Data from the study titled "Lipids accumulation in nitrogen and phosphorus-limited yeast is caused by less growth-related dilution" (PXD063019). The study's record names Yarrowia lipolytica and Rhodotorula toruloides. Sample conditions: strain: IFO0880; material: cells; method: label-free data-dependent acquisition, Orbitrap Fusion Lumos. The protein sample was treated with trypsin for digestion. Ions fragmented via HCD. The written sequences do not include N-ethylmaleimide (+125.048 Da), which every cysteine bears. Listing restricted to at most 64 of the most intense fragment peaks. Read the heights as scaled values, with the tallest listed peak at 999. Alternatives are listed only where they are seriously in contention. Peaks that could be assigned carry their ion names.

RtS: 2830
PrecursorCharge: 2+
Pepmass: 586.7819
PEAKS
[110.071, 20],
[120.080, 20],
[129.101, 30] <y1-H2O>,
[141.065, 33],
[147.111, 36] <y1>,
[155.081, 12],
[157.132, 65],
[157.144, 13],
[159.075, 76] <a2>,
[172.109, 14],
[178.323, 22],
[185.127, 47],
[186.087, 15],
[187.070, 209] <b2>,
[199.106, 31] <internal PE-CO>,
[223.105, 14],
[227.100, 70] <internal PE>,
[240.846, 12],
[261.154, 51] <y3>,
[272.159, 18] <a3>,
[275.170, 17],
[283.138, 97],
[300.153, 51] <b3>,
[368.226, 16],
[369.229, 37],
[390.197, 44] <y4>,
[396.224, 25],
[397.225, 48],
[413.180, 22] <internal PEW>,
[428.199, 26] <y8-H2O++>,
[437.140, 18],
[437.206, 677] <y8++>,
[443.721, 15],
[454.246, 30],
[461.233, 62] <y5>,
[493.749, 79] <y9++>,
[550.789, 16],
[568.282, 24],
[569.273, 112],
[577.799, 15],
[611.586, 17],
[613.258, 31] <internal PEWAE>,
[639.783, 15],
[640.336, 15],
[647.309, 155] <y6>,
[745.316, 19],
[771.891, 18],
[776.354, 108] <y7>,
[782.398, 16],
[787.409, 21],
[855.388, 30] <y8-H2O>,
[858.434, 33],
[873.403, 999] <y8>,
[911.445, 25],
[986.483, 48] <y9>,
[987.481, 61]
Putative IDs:
1) GEIPEWAEGGK (99%)
Modified residues: none
Monoisotopic mass: 1171.5510 Da
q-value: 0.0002
Neutral mass: 1171.549 Da
Likely co-fragmented peptide: ALEAFHLDGAK, 2+, precursor 586.31. Ions: b2 = 185.127; y3 = 275.170; y6 = 640.336; y7 = 787.409; y9 = 987.481